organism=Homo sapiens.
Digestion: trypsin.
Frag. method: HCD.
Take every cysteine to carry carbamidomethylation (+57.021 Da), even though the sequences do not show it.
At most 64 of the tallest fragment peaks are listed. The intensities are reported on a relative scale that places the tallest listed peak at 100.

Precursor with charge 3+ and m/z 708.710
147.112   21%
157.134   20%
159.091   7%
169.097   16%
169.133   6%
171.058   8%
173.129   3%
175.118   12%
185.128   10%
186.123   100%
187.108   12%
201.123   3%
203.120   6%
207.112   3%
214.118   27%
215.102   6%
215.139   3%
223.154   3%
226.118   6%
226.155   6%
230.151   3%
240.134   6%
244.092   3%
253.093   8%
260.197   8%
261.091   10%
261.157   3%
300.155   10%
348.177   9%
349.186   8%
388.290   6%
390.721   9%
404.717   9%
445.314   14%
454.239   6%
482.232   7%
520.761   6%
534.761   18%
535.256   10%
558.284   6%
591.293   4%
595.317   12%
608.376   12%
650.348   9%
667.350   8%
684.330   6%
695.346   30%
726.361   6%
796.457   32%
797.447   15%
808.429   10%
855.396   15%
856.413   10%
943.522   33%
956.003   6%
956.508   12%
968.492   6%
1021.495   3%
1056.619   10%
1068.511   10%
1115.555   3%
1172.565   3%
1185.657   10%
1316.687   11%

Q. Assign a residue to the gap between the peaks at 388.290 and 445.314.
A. The separation is 57.024, consistent with glycine (G) at residue mass 57.021.

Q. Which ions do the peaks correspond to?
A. y1 147.112, internal VT-28 173.129, a2 186.123, internal VT 201.123, b2 214.118, internal TK 230.151, internal DH 253.093, y2 260.197, internal ME 261.091, internal IF 261.157, b6^2+ 348.177, internal YGK 349.186, y3 388.290, b7^2+ 404.717, y4 445.314, internal TKDH 482.232, b9^2+ 534.761, b5 558.284, y5 608.376, a6 667.350, b6 695.346, y7 796.457, b7 808.429, y8 943.522, y16^2+ 956.003, y16^2+ 13C 956.508, y9 1056.619, b9 1068.511, y10 1185.657, y11 1316.687

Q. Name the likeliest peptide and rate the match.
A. NVTKDHIMEIFSTYGKIK
Estimated probability: 0.99

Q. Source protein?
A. RNA-binding protein with serine-rich domain 1 (RNPS1, Q15287), residues 171 to 188.

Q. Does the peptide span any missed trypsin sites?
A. 2 altogether: after K4 and K16.